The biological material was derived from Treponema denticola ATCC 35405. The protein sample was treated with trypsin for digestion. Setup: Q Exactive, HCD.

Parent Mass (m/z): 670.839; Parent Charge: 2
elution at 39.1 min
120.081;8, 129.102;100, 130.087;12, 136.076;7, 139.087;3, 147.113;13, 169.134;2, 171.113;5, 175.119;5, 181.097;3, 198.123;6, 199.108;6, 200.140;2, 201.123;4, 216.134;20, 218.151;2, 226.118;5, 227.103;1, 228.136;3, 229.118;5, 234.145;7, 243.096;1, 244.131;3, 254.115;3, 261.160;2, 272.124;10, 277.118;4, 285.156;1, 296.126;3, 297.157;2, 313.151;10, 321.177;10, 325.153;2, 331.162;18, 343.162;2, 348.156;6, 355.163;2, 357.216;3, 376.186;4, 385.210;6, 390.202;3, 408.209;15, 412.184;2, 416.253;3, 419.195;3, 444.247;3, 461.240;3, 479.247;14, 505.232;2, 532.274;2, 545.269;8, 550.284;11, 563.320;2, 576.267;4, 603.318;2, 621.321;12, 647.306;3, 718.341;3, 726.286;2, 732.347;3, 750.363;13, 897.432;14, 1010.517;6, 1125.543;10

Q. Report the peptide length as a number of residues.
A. A total of 13 residues.

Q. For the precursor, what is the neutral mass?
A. First m/z − 1.00728, then × 2: 1339.663 Da.

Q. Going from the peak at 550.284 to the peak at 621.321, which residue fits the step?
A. The spacing comes out at 71.037. That corresponds to alanine (A), residue mass 71.037.

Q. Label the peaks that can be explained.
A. {"Imm-F": 120.081, "y1-H2O": 129.102, "y1-NH3": 130.087, "y1": 147.113, "b2-H2O": 198.123, "b2-NH3": 199.108, "internal DL-CO": 201.123, "b2": 216.134, "internal DL": 229.118, "y2": 234.145, "internal KD": 244.131, "internal EAA-H2O": 254.115, "internal LF": 261.160, "internal EAA": 272.124, "internal FE": 277.118, "b3-H2O": 313.151, "y3": 321.177, "b3": 331.162, "internal EAAA": 343.162, "internal FEA": 348.156, "internal KDL": 357.216, "internal DLF": 376.186, "y4-H2O": 390.202, "y4": 408.209, "a4": 416.253, "internal FEAA": 419.195, "b4": 444.247, "y5-H2O": 461.240, "y5": 479.247, "internal DLFE": 505.232, "y6-H2O": 532.274, "b11-H2O 2+": 545.269, "y6": 550.284, "y7": 621.321, "y8-H2O": 732.347, "y8": 750.363, "y9": 897.432, "y10": 1010.517, "y11": 1125.543}

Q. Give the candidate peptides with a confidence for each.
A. SKDLFEAAASSSK
Posterior probability: 99%

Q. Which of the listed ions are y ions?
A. y1, y2, y3, y4, y5, y6, y7, y8, y9, y10 and y11.